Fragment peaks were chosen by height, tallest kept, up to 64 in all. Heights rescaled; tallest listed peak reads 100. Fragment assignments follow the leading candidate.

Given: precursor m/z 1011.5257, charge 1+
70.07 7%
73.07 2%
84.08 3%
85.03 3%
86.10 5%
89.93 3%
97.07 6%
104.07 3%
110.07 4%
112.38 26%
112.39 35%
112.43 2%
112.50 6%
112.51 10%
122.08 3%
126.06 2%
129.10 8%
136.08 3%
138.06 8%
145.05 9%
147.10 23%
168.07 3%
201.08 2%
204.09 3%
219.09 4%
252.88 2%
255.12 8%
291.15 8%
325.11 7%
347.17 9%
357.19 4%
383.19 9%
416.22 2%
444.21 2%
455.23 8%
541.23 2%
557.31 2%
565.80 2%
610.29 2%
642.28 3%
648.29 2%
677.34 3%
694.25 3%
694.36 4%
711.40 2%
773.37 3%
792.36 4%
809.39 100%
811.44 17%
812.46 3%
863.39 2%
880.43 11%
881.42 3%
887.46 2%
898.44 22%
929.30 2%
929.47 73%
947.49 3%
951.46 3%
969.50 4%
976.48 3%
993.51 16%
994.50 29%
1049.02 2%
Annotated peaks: {"86.10": "immonium L/I", "110.07": "immonium H", "357.19": "b3", "455.23": "y4", "557.31": "b5", "677.34": "b6-NH3", "694.36": "b6", "792.36": "b7-NH3", "809.39": "b7", "811.44": "y7", "863.39": "b8-NH3", "880.43": "b8", "993.51": "precursor-H2O", "994.50": "precursor-NH3"}
Sequence: AERSLHDAL [tentative, 50%]; alternatively AERSIHDAL [tentative, 50%]
The sequence fits with Ile and with Leu.
Neutral mass: 1010.518 Da

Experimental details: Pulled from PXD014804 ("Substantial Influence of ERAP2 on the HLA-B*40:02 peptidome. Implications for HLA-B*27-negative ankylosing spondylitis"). Sample source (organism): Homo sapiens. Experimental condition: strain: HMy2.C1R transfected with HLA-B*40:02; material: B lymphoblastoid cells; extract: HLA class I-bound peptides (W6/32 immunoaffinity, acid elution). A protease was not used on the sample before the peptides were measured. Note that the data were acquired on Q Exactive with HCD fragmentation.